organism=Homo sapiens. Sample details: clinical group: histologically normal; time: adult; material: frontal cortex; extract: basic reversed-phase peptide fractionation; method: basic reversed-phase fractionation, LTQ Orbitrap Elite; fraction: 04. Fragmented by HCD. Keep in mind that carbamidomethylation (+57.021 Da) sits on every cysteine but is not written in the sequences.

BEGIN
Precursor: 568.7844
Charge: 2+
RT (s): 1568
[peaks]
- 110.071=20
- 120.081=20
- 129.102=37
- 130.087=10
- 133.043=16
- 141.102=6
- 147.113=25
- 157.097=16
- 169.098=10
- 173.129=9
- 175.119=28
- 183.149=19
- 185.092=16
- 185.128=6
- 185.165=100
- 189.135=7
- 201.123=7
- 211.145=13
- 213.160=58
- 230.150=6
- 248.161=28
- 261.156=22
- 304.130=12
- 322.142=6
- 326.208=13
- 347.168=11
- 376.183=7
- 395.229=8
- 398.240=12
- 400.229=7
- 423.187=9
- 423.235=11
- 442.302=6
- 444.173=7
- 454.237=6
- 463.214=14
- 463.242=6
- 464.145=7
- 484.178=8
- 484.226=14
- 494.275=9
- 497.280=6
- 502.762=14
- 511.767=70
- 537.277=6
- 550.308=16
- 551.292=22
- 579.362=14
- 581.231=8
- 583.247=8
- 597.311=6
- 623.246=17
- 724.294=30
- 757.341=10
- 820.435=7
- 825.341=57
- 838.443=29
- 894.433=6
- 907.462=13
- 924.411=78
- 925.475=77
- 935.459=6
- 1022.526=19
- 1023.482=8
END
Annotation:
147.11  y1
261.16  y2
376.18  y3
463.21  y4
623.25  y5
724.29  y6
825.34  y7
924.41  y8
1023.48  y9
213.16  b2
129.10  y1-H2O
130.09  y1-NH3
185.17  a2
464.15  internal TCSD
133.04  immonium C(cam)
Candidate sequences: {"LVVTTCSDNK": 0.99}
Calculated mass: 1135.5543 Da; Mass error: -0.1 ppm; Intensity explained: 41%; Cleavages seen: 9 of 9; Protein match: DmX-like protein 2 (DMXL2, Q8TDJ6); Residues: 1014-1023; Precursor neutral mass: 1135.554 Da